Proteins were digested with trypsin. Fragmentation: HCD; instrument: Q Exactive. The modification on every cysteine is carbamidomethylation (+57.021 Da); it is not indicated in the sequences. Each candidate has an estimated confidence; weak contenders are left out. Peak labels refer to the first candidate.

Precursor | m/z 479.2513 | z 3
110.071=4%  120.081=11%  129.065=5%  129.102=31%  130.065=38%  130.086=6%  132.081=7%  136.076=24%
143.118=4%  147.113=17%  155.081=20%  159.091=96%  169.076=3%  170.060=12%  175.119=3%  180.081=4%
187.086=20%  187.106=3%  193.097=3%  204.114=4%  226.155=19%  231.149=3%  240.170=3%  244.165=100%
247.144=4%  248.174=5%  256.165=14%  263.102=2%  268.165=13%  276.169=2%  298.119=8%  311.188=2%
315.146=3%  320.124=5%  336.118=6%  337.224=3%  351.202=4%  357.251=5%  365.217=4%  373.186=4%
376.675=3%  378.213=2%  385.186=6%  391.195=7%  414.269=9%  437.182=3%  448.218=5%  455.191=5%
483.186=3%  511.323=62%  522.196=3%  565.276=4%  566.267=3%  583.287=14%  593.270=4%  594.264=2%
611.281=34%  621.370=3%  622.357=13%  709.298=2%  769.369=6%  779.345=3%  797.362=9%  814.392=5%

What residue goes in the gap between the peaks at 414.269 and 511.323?
The interval measures 97.054 and matches proline (P), residue mass 97.053.

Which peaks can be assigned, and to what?
147.113 is y1; 244.165 is y2; 357.251 is y3; 414.269 is y4; 511.323 is y5; 256.165 is y5++; 276.169 is b2; 391.195 is b3; 448.218 is b4; 611.281 is b5; 797.362 is b6; 129.102 is y1-H2O; 130.086 is y1-NH3; 226.155 is y2-H2O; 622.357 is y6-NH3; 373.186 is b3-H2O; 593.270 is b5-H2O; 779.345 is b6-H2O; 248.174 is a2; 583.287 is a5; 769.369 is a6; 155.081 is internal-PG; 263.102 is internal-FD; 268.165 is internal-PGL; 315.146 is internal-WQ; 320.124 is internal-FDG; 336.118 is internal-DGY; 365.217 is internal-PGLP; 483.186 is internal-FDGY; 522.196 is internal-DGYW; 120.081 is F immonium; 136.076 is Y immonium; 159.091 is W immonium

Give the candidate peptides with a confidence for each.
KFDGYWQPGLPK
ID confidence: 0.99

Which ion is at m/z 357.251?
m/z 357.251 = y3; the last 3 residues (LPK), charge 1+.

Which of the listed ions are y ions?
y1, y2, y3, y4 and y5.